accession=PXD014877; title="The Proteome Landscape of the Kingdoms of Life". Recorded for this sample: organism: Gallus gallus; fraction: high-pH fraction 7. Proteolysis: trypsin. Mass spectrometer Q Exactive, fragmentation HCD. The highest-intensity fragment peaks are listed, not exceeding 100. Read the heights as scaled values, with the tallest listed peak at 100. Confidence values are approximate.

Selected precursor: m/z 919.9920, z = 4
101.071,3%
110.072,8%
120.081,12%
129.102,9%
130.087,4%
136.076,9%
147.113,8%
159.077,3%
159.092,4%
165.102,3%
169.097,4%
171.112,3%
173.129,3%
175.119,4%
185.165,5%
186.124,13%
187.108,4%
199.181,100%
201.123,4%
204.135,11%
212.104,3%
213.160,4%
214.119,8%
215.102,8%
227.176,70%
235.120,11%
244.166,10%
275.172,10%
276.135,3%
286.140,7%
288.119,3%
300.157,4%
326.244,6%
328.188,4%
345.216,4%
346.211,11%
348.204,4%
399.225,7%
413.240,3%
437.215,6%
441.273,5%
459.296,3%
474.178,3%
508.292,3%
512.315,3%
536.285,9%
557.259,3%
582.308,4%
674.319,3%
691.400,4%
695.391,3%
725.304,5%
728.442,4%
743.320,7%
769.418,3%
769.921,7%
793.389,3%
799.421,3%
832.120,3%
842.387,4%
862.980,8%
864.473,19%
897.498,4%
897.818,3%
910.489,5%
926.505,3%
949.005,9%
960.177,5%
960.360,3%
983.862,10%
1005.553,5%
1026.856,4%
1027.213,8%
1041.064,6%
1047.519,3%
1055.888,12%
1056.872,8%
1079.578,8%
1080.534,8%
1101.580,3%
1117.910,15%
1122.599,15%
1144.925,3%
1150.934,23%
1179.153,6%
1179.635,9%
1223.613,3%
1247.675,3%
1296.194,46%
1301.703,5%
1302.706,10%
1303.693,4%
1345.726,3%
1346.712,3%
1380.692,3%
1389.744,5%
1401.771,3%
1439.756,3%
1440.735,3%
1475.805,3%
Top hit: IIVDASEATSVPHIYAIGDITEGRPELTPTAIAAGK
Confidence: almost certain
PTMs: none; Theoretical neutral mass: 3675.9360 Da; Error: +0.8 ppm; Intensity explained: 74%; Protein: thioredoxin-disulfide reductase (NADPH) (TXNRD2, A0A8V1A0M7); Protein positions: 332-367; Neutral mass: 3675.939 Da; Residues whose order the peaks leave open: E7-A8, G18-D19, I20-E22, G23-P25, E26-T28, P29-A31
Assignments: 110.07 -> H immonium, 129.10 -> y1-H2O, 130.09 -> y1-NH3, 136.08 -> Y immonium, 147.11 -> y1, 159.08 -> internal-AS, 171.11 -> internal-IG, 185.17 -> internal-IV-CO, 186.12 -> y2-H2O, 187.11 -> y2-NH3, 199.18 -> a2, 204.14 -> y2, 213.16 -> internal-IV, 215.10 -> internal-VD, 227.18 -> b2, 235.12 -> internal-PH, 275.17 -> y3, 286.14 -> internal-VDA, 288.12 -> internal-ASE, 300.16 -> internal-TPT, 326.24 -> b3, 328.19 -> internal-IVD, 346.21 -> y4, 348.20 -> internal-PHI, 399.23 -> internal-IVDA, 413.24 -> internal-LTPT, 441.27 -> b4, 459.30 -> y5, 512.32 -> b5, 582.31 -> internal-PHIYA, 691.40 -> y14^2, 695.39 -> internal-PHIYAI, 728.44 -> y8, 799.42 -> b8, 832.12 -> y24^3, 862.98 -> y17^2, 864.47 -> y25^3, 897.50 -> y26^3, 910.49 -> b18-H2O^2, 926.51 -> y27^3, 949.01 -> y19^2, 960.18 -> y28^3, 983.86 -> b28^3, 1005.55 -> y20^2, 1026.86 -> y30^3, 1041.06 -> y21^2, 1055.89 -> y31^3, 1079.58 -> y32^3, 1117.91 -> y33^3, 1122.60 -> y22^2, 1150.93 -> y34^3, 1179.15 -> y23^2, 1247.68 -> y24^2, 1296.19 -> y25^2, 1303.69 -> b25^2, 1345.73 -> y26^2, 1439.76 -> y28^2